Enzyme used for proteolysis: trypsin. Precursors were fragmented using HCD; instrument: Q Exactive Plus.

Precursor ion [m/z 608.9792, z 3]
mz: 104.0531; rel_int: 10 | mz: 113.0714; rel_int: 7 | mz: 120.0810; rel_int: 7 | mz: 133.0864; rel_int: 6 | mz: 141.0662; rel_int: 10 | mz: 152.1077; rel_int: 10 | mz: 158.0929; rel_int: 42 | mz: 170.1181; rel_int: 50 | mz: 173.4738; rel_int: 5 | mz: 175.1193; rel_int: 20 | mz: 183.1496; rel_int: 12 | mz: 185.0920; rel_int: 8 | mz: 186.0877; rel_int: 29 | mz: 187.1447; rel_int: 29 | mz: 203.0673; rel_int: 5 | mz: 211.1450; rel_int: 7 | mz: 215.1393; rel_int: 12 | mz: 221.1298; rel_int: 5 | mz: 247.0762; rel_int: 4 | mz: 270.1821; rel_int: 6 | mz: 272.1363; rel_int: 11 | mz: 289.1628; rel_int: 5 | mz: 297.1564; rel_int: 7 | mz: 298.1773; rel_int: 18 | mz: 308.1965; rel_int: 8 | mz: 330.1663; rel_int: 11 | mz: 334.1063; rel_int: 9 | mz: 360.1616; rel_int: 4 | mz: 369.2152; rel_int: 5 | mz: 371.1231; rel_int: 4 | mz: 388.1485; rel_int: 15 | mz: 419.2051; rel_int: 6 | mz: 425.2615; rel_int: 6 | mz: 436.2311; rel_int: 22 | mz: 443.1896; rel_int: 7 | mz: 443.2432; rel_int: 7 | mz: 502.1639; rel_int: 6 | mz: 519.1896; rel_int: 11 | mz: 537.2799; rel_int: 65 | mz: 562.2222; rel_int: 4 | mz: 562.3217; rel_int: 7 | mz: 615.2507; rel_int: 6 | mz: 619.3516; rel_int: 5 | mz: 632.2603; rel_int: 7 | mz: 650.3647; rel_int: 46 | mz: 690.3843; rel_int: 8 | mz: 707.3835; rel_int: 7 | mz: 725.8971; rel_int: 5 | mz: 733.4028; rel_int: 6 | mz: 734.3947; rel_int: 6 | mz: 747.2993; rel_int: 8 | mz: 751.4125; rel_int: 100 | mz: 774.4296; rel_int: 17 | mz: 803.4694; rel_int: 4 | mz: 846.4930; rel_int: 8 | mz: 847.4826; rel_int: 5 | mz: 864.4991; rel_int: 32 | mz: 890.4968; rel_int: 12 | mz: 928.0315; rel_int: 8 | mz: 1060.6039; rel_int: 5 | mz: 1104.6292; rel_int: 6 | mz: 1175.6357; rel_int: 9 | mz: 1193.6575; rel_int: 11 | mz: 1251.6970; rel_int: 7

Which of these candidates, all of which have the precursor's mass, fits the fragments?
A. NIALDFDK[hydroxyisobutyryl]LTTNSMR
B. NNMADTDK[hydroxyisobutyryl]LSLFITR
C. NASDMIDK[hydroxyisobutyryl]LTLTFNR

Option C.

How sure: good, 90%
Interpreted peaks: y6 at 751.4125; y4 at 537.2799; y5 at 650.3647; a2 at 158.0929; y7 at 864.4991; int LT-CO at 187.1447; b2 at 186.0877; y3 at 436.2311; y1 at 175.1193; b4 at 388.1485; int LT at 215.1393; y9 at 1193.6575; b5 at 519.1896; y2-NH3 at 272.1363; int DK[hydroxyisobutyryl] at 330.1663; immonium M at 104.0531; y9-H2O at 1175.6357; int SDM at 334.1063; b7 at 747.2993; y7-H2O at 846.4930; immonium F at 120.0810; y6-H2O at 733.4028; y3-NH3 at 419.2051; b6-NH3 at 615.2507; b5-NH3 at 502.1639; y2 at 289.1628; int SD at 203.0673; int DMI at 360.1616; int DM at 247.0762; b4-NH3 at 371.1231